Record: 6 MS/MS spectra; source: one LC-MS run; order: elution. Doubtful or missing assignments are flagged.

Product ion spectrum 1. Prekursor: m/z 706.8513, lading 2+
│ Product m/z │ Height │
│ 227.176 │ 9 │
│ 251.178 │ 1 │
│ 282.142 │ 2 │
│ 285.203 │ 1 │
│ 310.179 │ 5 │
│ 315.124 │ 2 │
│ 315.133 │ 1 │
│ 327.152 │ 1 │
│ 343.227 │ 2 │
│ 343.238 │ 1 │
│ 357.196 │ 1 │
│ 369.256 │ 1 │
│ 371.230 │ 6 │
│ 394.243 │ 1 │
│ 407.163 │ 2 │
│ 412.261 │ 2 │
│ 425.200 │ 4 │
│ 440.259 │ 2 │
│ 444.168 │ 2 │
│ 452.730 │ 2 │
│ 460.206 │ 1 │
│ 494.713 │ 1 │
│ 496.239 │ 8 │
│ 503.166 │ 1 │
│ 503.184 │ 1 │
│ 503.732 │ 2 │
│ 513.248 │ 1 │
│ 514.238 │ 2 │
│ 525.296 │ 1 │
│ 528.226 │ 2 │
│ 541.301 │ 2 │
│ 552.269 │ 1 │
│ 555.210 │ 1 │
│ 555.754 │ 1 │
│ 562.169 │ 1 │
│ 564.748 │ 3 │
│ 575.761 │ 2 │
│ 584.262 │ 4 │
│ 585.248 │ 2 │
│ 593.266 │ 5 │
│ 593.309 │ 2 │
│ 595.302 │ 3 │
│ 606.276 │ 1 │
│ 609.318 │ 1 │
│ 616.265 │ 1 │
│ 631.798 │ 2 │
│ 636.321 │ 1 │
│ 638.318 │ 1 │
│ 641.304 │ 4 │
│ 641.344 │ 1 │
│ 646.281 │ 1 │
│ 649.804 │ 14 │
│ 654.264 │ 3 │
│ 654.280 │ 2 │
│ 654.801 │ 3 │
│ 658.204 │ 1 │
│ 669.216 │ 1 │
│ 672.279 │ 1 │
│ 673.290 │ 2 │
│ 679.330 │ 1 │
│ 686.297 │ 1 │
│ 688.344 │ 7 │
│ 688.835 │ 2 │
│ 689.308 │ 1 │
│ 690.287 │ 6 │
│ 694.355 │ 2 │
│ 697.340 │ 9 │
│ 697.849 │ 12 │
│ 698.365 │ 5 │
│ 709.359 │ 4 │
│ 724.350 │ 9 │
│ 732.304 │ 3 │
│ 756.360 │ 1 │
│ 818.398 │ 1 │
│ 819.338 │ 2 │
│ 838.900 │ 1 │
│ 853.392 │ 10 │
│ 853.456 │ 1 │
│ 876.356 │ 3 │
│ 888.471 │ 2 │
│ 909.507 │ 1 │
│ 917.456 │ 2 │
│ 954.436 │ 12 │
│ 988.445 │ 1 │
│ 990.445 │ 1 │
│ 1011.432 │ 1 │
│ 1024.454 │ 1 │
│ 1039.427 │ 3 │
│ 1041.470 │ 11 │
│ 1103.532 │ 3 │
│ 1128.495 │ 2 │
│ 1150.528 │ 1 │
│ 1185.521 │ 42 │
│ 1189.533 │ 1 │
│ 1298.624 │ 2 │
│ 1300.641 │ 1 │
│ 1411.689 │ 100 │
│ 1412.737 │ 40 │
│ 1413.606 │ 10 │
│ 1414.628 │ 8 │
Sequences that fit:
#1 LLGSSTEEVADYK with an M+1 precursor [0.99]
Annotation:
ion	m/z
b2	227.176
y2	310.179
b4	371.230
y3	425.200
b5-H2O	440.259
y4	496.239
b6-H2O	541.301
y10-H2O 2+	555.754
y10 2+	564.748
y11-H2O 2+	584.262
y11 2+	593.266
y5	595.302
y12-NH3 2+	641.304
y12 2+	649.804
b7	688.344
precursor-H2O 2+	697.340
precursor-NH3 2+	697.849
y6	724.350
y7	853.392
y8	954.436
y9-NH3	1024.454
y9	1041.470
y10	1128.495
y11	1185.521
y12	1298.624
precursor	1411.689

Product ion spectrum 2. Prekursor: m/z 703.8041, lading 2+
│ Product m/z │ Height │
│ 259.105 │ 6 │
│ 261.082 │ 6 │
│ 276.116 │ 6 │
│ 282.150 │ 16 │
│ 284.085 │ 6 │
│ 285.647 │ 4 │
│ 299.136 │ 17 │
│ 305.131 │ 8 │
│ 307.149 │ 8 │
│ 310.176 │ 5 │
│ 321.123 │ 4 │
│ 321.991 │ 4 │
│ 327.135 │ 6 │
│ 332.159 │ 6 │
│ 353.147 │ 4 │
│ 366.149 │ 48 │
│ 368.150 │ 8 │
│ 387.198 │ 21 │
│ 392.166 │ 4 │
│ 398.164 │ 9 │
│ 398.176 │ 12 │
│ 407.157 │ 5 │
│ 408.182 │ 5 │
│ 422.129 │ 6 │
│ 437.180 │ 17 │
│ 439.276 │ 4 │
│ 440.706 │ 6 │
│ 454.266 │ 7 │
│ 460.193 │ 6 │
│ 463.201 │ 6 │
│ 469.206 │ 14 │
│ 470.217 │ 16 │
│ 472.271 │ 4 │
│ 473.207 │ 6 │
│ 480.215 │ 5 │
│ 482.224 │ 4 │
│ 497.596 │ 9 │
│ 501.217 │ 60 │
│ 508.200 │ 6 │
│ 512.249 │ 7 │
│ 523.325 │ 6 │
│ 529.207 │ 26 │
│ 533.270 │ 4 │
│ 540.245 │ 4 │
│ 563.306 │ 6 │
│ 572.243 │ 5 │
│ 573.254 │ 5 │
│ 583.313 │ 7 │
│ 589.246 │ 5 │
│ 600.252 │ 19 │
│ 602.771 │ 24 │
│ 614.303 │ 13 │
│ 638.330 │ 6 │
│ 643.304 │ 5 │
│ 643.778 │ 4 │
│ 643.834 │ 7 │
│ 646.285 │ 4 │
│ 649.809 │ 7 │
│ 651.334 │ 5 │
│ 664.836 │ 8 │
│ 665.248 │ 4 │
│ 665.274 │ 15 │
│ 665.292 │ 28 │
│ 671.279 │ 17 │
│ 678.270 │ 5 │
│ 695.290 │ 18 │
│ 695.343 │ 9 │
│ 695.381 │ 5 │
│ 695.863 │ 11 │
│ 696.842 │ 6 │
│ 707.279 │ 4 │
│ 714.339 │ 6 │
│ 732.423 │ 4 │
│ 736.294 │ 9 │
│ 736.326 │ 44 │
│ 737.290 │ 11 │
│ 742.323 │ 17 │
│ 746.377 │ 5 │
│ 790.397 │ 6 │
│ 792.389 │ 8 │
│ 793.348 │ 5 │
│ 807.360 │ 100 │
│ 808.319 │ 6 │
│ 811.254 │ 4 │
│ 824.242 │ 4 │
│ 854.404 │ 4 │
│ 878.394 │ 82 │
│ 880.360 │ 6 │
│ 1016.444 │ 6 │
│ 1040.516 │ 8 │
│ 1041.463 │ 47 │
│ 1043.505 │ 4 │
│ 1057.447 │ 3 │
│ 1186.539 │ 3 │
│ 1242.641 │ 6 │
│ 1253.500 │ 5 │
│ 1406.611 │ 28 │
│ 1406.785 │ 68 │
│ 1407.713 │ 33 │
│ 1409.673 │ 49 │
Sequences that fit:
#1 MAYYAAAYDET(-h2o)R [0.60]
#2 MAYYAAAYDE(-h2o)TR [0.25]
#3 MAYYAAAYD(-h2o)ETR [0.05]
Too few site-determining ions to place the modification firmly.
Annotation, assuming the first:
ion	m/z
b3	366.149
y3	387.198
internal AYYA	469.206
a4	501.217
b4	529.207
b5	600.252
y10 2+	602.771
y5	665.292
b6	671.279
precursor-NH3 2+	695.290
y6	736.326
b7	742.323
y7	807.360
y8	878.394
y9	1041.463
y10-H2O	1186.539
precursor	1406.611

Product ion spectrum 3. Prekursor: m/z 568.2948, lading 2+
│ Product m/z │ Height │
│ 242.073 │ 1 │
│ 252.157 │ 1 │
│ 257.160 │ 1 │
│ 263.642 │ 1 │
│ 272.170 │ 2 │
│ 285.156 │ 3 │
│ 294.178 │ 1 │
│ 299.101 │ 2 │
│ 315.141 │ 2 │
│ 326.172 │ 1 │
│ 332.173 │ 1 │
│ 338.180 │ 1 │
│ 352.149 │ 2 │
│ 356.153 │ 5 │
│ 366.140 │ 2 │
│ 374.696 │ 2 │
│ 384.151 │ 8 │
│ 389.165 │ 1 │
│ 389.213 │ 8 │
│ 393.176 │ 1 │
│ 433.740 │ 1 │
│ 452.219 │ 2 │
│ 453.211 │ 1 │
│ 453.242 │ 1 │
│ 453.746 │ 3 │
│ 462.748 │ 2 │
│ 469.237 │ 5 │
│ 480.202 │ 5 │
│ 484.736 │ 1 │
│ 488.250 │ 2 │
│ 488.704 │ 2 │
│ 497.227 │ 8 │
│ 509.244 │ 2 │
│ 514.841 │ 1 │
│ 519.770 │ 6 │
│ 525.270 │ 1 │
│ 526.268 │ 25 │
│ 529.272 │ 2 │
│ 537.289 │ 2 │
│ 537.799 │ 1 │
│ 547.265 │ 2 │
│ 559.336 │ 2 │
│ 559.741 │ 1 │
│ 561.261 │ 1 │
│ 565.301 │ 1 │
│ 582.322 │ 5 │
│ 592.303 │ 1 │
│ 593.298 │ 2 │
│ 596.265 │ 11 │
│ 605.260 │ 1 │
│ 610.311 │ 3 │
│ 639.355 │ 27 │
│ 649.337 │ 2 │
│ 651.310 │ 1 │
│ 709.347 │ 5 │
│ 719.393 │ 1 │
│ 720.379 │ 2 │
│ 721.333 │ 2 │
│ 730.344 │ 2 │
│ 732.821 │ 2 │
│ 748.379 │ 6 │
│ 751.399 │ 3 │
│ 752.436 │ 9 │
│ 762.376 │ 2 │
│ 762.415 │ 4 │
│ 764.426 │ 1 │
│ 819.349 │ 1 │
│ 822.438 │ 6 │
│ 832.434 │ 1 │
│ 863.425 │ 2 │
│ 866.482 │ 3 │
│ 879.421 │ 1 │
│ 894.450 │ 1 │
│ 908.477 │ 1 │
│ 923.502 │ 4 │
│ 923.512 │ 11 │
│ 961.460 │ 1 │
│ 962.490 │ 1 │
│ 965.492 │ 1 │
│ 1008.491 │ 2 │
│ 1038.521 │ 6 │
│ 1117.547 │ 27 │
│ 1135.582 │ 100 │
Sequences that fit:
#1 PDGNILHVDR [0.99]
Annotation:
ion	m/z
internal GNI	285.156
a4	356.153
b4-H2O	366.140
b4	384.151
y3	389.213
y7 2+	433.740
y8-H2O 2+	453.242
y8-NH3 2+	453.746
a5	469.237
b5-NH3	480.202
b5	497.227
y4-NH3	509.244
y9 2+	519.770
y4	526.268
a6	582.322
b6-H2O	592.303
b6-NH3	593.298
b6	610.311
y5	639.355
b7-NH3	730.344
y6	752.436
y7	866.482
y8	923.502
b9	961.460
y9	1038.521
precursor	1135.582

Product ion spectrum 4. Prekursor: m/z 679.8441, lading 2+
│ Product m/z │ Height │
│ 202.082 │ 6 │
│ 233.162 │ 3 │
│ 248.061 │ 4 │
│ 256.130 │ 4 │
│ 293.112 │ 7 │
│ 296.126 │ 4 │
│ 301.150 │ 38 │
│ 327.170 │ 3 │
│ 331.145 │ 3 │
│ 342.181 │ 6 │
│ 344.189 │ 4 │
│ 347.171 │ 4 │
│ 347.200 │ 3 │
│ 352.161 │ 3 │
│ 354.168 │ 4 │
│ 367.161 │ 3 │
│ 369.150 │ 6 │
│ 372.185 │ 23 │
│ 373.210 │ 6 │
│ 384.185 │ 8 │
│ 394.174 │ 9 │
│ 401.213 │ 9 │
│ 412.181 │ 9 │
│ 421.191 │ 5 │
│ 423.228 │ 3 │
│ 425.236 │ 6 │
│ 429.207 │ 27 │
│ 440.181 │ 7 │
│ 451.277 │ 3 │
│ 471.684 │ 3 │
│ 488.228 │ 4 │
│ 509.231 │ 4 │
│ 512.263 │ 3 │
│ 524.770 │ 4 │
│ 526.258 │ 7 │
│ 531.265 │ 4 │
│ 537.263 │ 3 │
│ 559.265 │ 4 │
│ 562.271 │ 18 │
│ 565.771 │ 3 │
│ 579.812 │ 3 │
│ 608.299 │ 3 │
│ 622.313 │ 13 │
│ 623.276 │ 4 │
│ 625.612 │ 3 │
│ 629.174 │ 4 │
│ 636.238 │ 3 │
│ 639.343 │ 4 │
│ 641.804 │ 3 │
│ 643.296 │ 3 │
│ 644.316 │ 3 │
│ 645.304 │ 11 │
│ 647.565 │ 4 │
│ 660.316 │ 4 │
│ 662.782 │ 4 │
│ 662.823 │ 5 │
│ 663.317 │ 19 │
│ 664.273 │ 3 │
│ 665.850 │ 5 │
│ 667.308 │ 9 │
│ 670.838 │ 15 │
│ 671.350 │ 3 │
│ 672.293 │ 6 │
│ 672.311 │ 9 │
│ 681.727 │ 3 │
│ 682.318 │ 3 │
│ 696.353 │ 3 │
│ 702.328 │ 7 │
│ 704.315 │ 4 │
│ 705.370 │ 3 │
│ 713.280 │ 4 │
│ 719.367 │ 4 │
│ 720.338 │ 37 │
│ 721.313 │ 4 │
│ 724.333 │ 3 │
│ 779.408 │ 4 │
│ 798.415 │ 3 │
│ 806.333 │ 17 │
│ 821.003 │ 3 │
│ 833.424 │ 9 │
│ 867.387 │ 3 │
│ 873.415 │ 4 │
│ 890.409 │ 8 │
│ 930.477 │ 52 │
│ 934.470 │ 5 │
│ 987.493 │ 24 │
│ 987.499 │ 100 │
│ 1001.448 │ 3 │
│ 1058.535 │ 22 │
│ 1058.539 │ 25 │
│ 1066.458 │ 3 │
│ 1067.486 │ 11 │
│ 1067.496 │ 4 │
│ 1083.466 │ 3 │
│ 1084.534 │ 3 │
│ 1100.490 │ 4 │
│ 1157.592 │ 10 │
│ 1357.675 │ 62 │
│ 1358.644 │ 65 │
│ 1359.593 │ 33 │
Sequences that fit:
#1 SNVAGPLGTW(ox)NAR [0.70]
Annotation:
ion	m/z
b2	202.082
b3	301.150
a4	344.189
y6-NH3 2+	352.161
b4	372.185
a5	401.213
b5-NH3	412.181
b5	429.207
b6-NH3	509.231
b6	526.258
y4	562.271
b7-NH3	622.313
b7	639.343
y5-H2O	645.304
y5	663.317
precursor-H2O 2+	670.838
y6-H2O	702.328
y6	720.338
b9-H2O	779.408
y7	833.424
y8	930.477
y9	987.499
y10	1058.539
y11	1157.592

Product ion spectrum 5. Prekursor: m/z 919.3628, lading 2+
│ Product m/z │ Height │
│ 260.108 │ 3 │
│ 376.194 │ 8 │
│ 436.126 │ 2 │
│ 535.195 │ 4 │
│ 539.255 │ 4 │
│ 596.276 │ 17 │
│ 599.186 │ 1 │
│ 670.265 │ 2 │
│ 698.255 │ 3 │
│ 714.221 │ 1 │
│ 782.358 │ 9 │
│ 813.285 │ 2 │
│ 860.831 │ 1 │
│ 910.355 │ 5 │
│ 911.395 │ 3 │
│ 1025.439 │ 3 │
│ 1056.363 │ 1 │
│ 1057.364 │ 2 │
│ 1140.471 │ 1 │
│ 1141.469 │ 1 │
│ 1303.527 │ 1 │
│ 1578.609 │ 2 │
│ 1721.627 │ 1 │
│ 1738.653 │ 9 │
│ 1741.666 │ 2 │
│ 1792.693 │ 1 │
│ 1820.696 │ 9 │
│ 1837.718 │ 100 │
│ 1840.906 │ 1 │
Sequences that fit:
#1 VC(cam)GW(diox)YDNEWGYSNR [0.90]
Annotation:
ion	m/z
b2	260.108
y3	376.194
internal C(cam)GW(diox)	436.126
b4	535.195
y4	539.255
y5	596.276
internal C(cam)GW(diox)Y	599.186
a5	670.265
b5	698.255
y6	782.358
b6	813.285
y13-H2O 2+	860.831
precursor-H2O 2+	910.355
y7	911.395
y8	1025.439
b8	1056.363
b8 M+1	1057.364
y9	1140.471
y9 M+1	1141.469
y10	1303.527
y12	1578.609
y13-NH3	1721.627
y13	1738.653
precursor	1837.718

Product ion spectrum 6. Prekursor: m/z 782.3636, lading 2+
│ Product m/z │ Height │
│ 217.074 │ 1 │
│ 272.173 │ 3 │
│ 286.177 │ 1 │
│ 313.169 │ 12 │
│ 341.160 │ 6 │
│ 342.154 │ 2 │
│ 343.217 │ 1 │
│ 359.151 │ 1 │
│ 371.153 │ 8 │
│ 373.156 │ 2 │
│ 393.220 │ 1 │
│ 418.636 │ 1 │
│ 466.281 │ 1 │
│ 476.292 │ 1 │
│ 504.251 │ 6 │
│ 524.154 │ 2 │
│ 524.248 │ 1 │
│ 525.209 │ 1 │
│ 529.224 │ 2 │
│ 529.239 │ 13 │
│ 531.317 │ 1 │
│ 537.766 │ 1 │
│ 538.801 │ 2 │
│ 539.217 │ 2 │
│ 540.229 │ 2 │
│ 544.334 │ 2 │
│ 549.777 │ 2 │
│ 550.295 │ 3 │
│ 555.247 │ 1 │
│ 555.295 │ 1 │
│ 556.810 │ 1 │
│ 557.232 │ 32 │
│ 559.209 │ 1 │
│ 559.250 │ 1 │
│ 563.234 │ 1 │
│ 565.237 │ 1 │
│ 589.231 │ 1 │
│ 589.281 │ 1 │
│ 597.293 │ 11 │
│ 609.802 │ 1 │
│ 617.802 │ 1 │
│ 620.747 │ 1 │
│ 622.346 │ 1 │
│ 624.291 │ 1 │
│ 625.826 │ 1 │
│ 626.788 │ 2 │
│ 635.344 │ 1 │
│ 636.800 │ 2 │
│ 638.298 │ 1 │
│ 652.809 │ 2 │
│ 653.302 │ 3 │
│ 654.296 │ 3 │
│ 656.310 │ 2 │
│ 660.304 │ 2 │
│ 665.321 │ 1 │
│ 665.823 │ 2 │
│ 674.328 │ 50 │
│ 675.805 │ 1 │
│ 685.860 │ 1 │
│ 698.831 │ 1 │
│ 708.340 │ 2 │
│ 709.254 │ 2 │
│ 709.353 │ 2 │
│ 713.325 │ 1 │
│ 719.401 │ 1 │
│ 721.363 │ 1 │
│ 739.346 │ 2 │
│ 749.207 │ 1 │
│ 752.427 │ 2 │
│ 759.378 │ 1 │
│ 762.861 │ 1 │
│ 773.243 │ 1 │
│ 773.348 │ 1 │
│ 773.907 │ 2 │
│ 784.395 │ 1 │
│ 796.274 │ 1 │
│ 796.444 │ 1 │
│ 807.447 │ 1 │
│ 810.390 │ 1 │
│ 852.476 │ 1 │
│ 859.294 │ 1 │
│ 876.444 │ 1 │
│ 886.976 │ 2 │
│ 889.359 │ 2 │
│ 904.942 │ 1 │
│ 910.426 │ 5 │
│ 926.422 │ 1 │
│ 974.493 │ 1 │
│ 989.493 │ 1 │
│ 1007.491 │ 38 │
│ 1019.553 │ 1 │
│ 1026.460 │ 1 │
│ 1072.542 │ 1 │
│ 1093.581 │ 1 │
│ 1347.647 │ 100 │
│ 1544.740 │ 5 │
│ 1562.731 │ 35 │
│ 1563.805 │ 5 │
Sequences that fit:
#1 TDPGWPTTW(diox)FAPR [0.85]
Annotation:
ion	m/z
y2	272.173
internal PGW	341.160
b4	371.153
y8 2+	504.251
a5	529.239
b5-H2O	539.217
b5	557.232
y9 2+	597.293
b6	654.296
y11-H2O 2+	665.321
y11-NH3 2+	665.823
y11 2+	674.328
y5	708.340
precursor-H2O 2+	773.348
y7	910.426
y8-H2O	989.493
y8	1007.491
y11	1347.647

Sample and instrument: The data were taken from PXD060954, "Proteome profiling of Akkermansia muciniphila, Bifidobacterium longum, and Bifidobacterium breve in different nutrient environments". Sample species: Akkermansia muciniphila ATCC BAA-835. The sample: strain: ATCC BAA-835; treatment: monoculture; medium: BHI base medium; material: cell pellet; time: 24 h. The peptides come from proteins digested with trypsin. The mass spectrometer used for acquisition was timsTOF Pro.